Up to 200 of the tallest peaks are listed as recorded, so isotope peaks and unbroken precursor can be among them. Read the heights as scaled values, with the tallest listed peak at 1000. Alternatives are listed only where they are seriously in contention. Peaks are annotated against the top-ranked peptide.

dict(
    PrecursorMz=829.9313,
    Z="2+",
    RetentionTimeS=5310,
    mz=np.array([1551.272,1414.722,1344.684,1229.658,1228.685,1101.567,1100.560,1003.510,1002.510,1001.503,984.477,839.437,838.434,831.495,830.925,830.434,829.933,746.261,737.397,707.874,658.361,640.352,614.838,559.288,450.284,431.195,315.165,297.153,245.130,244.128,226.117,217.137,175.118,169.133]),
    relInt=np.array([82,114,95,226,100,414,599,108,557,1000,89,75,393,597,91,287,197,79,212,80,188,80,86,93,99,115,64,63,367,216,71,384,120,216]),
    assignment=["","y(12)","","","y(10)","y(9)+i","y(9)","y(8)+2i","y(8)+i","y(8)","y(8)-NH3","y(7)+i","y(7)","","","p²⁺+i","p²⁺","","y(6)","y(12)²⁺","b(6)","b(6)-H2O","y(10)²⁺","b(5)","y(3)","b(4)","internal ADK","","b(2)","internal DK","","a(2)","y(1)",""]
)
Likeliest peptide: IMADKVYTSAEFKR (99%)
Mods: none | Formula: C74H119N19O22S | Precursor mass error: -1.0 ppm | Matched intensity: 80% | Bond coverage: 8 of 13 | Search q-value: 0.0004 | Precursor neutral mass: 1657.848 Da | Order not fixed by the main ion series: I1-M2, A3-D4, S9-E11, F12-K13

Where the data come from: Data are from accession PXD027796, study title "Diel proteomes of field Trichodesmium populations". Experimental condition: organism: Trichodesmium; material: colonies of mixed morphology; setting: open ocean surface, subtropical Atlantic; extract: SDS protein extract, tryptic digest. Cleavage enzyme: trypsin. The instrument was Q Exactive HF.